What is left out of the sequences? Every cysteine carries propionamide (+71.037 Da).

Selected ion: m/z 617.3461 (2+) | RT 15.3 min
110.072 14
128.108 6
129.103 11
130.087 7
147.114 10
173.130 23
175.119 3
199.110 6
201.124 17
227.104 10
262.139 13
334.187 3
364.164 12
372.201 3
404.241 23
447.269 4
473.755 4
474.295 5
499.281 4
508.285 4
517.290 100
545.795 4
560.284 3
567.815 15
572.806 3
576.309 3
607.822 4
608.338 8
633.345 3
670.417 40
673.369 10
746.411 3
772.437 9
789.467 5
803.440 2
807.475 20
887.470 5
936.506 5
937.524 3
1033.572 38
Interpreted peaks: y1 at 147.114, y2 at 262.139, y4 at 474.295, y6 at 670.417, y7 at 807.475, y7++ at 404.241, y9 at 1033.572, y9++ at 517.290, y10++ at 567.815, b2 at 201.124, y1-H2O at 129.103, y1-NH3 at 130.087, y7-H2O at 789.467, y9-H2O++ at 508.285, a2 at 173.130, precursor-H2O++ at 608.338, int. TP at 199.110, int. PE at 227.104, int. HPV at 334.187, int. PEH at 364.164, int. PEHPV at 560.284, int. PEHPVL at 673.369, immonium H at 110.072
Candidates, best first: {"VTPEHPVLVDK": "almost certain"}
Elemental formula: C56H92N14O17
Matched intensity: 86%
Backbone bonds with an ion: 7 of 10
Observed mass: 1232.678 Da

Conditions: The biological source of the sample is Desulfofundulus sp. TPOSR. Conditions of this sample: strain: TPOSR (DSM 110707); genome: GCF_011393055.1; material: cells; treatment: lactate (20 mM) as electron donor; time: mid-exponential phase. The proteins were cleaved with trypsin. These are HCD spectra acquired on Orbitrap Exploris 480.